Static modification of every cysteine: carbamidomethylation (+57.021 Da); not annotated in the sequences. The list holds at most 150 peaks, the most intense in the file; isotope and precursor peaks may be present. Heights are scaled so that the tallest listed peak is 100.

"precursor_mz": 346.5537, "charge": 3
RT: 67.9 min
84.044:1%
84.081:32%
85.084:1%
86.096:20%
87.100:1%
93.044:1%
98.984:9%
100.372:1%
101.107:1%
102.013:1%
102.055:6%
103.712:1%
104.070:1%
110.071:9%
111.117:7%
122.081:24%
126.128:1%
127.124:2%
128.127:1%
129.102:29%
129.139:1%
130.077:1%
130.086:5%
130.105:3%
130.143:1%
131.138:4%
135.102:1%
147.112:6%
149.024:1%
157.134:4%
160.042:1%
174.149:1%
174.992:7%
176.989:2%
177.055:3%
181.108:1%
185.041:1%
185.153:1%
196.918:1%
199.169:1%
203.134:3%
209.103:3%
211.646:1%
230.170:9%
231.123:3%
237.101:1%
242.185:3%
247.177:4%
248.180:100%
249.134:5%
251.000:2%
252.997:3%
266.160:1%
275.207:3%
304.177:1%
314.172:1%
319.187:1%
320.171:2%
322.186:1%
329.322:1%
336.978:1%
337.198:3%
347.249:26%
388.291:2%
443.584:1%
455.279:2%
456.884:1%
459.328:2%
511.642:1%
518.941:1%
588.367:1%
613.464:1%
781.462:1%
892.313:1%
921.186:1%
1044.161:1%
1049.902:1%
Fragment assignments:
mz,ion
147.112,y1
275.207,y2
388.291,y3
459.328,y4
230.170,y4++
588.367,y5
455.279,y8++
266.160,b2
337.198,b3
129.102,y1-H2O
130.086,y1-NH3
249.134,b2-NH3
319.187,b3-H2O
320.171,b3-NH3
101.107,a1
314.172,int. ALE
322.186,int. HAL
84.044,imm E-H2O
84.081,imm K-NH3
86.096,imm L/I
102.055,imm E
110.071,imm H
85.084,imm K-NH3 13C
87.100,imm L/I 13C
Assignment: KHALEALKK
Confidence: 0.99
Share of listed intensity explained: 38%; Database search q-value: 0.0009; Precursor neutral mass: 1036.639 Da; Stretches of unproven order: none

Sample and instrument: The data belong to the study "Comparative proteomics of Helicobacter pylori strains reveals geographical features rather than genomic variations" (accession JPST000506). Sample details: organism: Helicobacter pylori. The enzyme used for digestion was trypsin.